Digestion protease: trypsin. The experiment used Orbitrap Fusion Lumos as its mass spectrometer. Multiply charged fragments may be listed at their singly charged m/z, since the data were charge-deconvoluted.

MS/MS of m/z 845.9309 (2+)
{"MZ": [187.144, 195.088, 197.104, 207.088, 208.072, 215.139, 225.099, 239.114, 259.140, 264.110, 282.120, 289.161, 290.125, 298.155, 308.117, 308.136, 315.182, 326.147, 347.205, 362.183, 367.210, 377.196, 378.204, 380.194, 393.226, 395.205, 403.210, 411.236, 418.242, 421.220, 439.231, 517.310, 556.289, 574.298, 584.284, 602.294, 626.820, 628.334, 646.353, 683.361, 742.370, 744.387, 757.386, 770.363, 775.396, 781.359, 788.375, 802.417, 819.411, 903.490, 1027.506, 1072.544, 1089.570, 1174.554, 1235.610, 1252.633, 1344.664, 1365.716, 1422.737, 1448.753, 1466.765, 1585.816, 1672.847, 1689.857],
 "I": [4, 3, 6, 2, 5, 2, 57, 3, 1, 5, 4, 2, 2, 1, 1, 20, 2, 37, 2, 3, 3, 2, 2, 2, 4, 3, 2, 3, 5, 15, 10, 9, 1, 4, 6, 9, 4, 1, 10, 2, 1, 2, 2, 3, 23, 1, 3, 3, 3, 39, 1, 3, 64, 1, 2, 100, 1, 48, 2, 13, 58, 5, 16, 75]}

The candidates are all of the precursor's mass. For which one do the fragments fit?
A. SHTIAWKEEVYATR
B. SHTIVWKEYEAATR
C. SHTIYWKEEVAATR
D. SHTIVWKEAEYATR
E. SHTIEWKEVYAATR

Option C. Matched b and y ions stand at 11 for A, 12 for B, 20 for C, 11 for D and 12 for E.

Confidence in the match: confident, 99%
Fragment ions: y3 = 347.205; y4 = 418.242; y5 = 517.310; y6 = 646.353; y7 = 775.396; y8 = 903.490; y9 = 1089.570; y10 = 1252.633; y10++ = 626.820; y11 = 1365.716; y11++ = 683.361; y12 = 1466.765; y13++ = 802.417; b2 = 225.099; b3 = 326.147; b4 = 439.231; b5 = 602.294; b6 = 788.375; b9 = 1174.554; b11 = 1344.664; y2-NH3 = 259.140; y7-H2O = 757.386; y9-NH3 = 1072.544; y10-NH3 = 1235.610; y12-H2O = 1448.753; y13-H2O = 1585.816; b2-H2O = 207.088; b3-H2O = 308.136; b4-H2O = 421.220; b5-H2O = 584.284; b6-H2O = 770.363; b8-H2O = 1027.506; a2 = 197.104; a4 = 411.236; a5 = 574.298; int. TI-CO = 187.144; int. TI = 215.139; int. HT = 239.114; int. WK = 315.182; int. TIY = 378.204